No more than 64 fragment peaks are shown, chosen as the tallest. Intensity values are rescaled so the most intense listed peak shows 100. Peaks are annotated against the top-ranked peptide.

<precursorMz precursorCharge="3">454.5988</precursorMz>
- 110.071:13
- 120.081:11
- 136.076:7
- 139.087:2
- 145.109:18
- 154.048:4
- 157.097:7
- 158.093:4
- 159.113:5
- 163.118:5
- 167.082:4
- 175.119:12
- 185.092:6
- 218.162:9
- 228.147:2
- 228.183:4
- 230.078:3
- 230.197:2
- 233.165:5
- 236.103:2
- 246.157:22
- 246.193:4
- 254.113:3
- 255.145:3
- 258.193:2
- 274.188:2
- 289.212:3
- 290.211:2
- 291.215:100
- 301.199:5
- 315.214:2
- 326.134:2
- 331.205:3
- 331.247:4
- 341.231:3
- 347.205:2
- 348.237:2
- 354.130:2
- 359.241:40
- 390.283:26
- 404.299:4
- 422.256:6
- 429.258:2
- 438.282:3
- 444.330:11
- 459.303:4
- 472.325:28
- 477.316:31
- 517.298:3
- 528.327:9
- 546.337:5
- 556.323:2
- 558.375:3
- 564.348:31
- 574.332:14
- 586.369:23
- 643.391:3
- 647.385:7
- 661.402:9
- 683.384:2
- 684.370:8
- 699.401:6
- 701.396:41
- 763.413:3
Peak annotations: 145.109 is cleaved tag, 157.097 is internal-PS-CO, 167.082 is internal-PS-H2O, 185.092 is internal-PS, 218.162 is a1, 230.078 is internal-ND, 246.157 is b1, 274.188 is y1-NH3, 291.215 is y1, 331.205 is y5^2, 331.247 is a2, 341.231 is b2-H2O, 359.241 is b2, 390.283 is y2, 444.330 is a3, 459.303 is y3-H2O, 472.325 is b3, 477.316 is y3, 546.337 is y4-H2O, 558.375 is a4, 564.348 is y4, 586.369 is b4, 643.391 is y5-H2O, 661.402 is y5, 683.384 is b5-H2O, 684.370 is b5-NH3, 701.396 is b5
Proposed sequence: [iTRAQ4plex]-TLLNDPSSVK[iTRAQ4plex], 0.99
Mods: an iTRAQ 4-plex tag on the N-terminus and an iTRAQ 4-plex tag on K10
Chemical formula: C54[13C]6H104N14[15N]2O19
Intensity explained: 72%
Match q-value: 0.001
Protein: Prominin-2 (Prom2, Q3UUY6)
Protein positions: 86-95

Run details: Sample origin: Mus musculus. The sample: material: sperm; itraq mix: Cmtm4 knockout and wild type. Protease: trypsin. Instrument = Q Exactive.